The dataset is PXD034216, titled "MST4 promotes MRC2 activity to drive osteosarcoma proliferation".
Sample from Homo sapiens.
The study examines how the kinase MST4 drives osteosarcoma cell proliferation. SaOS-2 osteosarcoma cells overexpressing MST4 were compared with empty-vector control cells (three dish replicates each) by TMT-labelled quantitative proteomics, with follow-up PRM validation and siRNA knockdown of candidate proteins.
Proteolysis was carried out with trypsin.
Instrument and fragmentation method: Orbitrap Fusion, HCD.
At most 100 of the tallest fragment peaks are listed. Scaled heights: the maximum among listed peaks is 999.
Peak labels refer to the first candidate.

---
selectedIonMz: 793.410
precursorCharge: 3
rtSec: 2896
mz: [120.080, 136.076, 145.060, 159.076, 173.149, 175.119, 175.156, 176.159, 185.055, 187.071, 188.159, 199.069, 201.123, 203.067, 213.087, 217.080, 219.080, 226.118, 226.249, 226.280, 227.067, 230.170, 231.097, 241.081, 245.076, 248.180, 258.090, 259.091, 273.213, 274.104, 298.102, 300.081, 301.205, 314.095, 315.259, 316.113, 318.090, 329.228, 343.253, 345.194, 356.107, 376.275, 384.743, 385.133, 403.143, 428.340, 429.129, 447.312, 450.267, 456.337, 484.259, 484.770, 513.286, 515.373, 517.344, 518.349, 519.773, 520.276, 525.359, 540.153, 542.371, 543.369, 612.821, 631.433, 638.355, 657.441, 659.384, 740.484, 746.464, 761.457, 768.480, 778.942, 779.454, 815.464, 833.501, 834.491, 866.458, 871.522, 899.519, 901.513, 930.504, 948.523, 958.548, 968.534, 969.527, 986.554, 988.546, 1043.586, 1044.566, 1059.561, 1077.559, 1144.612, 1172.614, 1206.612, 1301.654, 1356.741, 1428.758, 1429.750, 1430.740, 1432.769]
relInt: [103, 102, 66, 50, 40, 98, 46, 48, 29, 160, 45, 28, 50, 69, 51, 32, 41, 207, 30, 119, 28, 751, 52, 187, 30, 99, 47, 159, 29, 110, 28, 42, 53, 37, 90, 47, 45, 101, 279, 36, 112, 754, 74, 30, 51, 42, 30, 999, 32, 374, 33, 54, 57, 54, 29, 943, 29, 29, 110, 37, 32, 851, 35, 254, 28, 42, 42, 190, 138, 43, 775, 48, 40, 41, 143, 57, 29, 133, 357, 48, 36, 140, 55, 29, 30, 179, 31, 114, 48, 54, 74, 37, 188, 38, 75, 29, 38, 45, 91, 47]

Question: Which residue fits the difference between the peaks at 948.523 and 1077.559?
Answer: gap=129.036; residue=glutamate (E); residue mass=129.043

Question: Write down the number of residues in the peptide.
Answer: 18 residues.

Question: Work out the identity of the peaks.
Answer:
376.28 y1
447.31 y2
518.35 y3
631.43 y4
746.46 y5
948.52 y7
1077.56 y8
1206.61 y9
343.25 b1
456.34 b2
543.37 b3
768.48 b5
899.52 b6
986.55 b7
1172.61 b9
1301.65 b10
930.50 y7-H2O
525.36 b3-H2O
968.53 b7-H2O
969.53 b7-NH3
315.26 a1
428.34 a2
515.37 a3
740.48 a5
871.52 a6
145.06 internal SG
159.08 internal GE-CO
185.06 internal DS-H2O
187.07 internal GE
201.12 internal LS
203.07 internal DS
217.08 internal ED-CO
219.08 internal MS
226.12 internal PQ
227.07 internal ED-H2O
231.10 internal EE-CO
241.08 internal EE-H2O
245.08 internal ED
259.09 internal EE
274.10 internal SGE
298.10 internal GEE-H2O
300.08 internal DSD-H2O
316.11 internal GEE
318.09 internal DSD
403.14 internal SGEE
230.17 tag ion

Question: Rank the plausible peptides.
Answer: (+229.16)-LLSPQMSGEEEDSDLAAK(+229.16)
Estimated confidence: confident
Competing matches: none in contention

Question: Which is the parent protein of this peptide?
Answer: Huntingtin (HTT, P42858), residues 1868 to 1885.